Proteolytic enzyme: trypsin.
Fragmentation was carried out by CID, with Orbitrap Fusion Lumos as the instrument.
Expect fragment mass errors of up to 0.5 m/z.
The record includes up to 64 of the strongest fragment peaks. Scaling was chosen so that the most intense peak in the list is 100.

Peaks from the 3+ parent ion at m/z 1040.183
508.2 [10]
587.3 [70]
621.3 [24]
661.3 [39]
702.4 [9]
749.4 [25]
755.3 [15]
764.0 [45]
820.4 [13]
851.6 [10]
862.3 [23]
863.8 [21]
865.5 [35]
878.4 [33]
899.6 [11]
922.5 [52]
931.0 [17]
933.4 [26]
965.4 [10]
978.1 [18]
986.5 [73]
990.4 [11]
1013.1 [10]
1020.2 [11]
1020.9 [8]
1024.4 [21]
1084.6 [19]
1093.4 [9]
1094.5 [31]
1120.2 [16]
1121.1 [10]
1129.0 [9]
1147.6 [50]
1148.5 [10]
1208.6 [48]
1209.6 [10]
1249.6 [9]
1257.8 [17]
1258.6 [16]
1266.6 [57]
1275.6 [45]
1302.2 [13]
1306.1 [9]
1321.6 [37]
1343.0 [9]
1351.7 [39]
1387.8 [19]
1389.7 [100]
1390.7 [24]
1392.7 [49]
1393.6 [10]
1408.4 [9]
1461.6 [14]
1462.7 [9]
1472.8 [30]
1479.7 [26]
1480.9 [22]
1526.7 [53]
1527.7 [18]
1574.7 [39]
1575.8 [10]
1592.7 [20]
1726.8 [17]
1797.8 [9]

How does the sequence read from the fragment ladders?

The precursor has m/z 1040.183 and charge 3+, which gives a neutral mass of 3117.527 Da.

y series from the C-terminal end, starting value H2O + H+ (19.018):
y ion 587.3: +568.3 = a gap of unknown composition
y ion 702.4: +115.1 = D
y ion 862.3: +159.9 = C(+57.02)
y ion 933.4: +71.1 = A
y ion 1147.6: +214.2 = tentatively D + V, or L/I + T, order unknown
y ion 1275.6: +128.0 = Q
y ion 1389.7: +114.1 = N
y ion 1526.7: +137.0 = H
y ion 1726.8: +200.1 = tentatively A + E, or L/I + S, or T + V, order unknown
y ion 1797.8: +71.0 = A
Spacing between the final y ion and MH+: 1320.7 = a gap of unknown composition

In the b series, reading runs from the N-terminus and begins at a proton (1.007):
b2 508.2: +507.2 = tentatively D + Y, or F + M, or M + M(+15.99), after taking off the terminal +229.16, order unknown
b3 621.3: +113.1 = L/I
b4 749.4: +128.1 = Q
b5 878.4: +129.0 = E
b6 965.4: +87.0 = S
b7 1094.5: +129.1 = E
b8 1208.6: +114.1 = N
b9 1321.6: +113.0 = L/I
b10 1392.7: +71.1 = A
b11 1479.7: +87.0 = S
b12 1592.7: +113.0 = L/I

Reading, N- to C-terminus: {507.2}LQESENLASLHNQ{214.2}AC[Carbamidomethyl]D{568.3} (unresolved stretches are given as masses). L stands for leucine or isoleucine, which have the same mass.

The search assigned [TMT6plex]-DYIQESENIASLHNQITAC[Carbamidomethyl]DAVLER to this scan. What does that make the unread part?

Gap 507.2 -> [TMT6plex]-DY (507.253)
Gap 214.2 -> IT (214.132)
Gap 568.3 -> AVLER (568.333)
The whole peptide comes to 3117.524 Da, against 3117.527 measured.

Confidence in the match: confident, 99%
Fragment annotation: 587.3 y5; 702.4 y6; 862.3 y7; 933.4 y8; 1147.6 y10; 1275.6 y11; 1389.7 y12; 1526.7 y13; 764.0 y13^2; 820.4 y14^2; 1726.8 y15; 863.8 y15^2; 1797.8 y16; 899.6 y16^2; 1013.1 y18^2; 1249.6 y22^2; 1306.1 y23^2; 1387.8 y24^2; 508.2 b2; 621.3 b3; 749.4 b4; 878.4 b5; 965.4 b6; 1094.5 b7; 1208.6 b8; 1321.6 b9; 661.3 b9^2; 1392.7 b10; 1479.7 b11; 1592.7 b12; 865.5 b13^2; 922.5 b14^2; 986.5 b15^2; 1093.4 b17^2; 1129.0 b18^2; 1266.6 b20^2; 1302.2 b21^2; 1351.7 b22^2; 1408.4 b23^2; 1472.8 b24^2; 1461.6 b11-H2O; 1084.6 b17-H2O^2; 1120.2 b18-H2O^2; 1257.8 b20-H2O^2; 1148.5 y10 iso1; 1209.6 b8 iso1; 1390.7 y12 iso1; 1393.6 b10 iso1; 1527.7 y13 iso1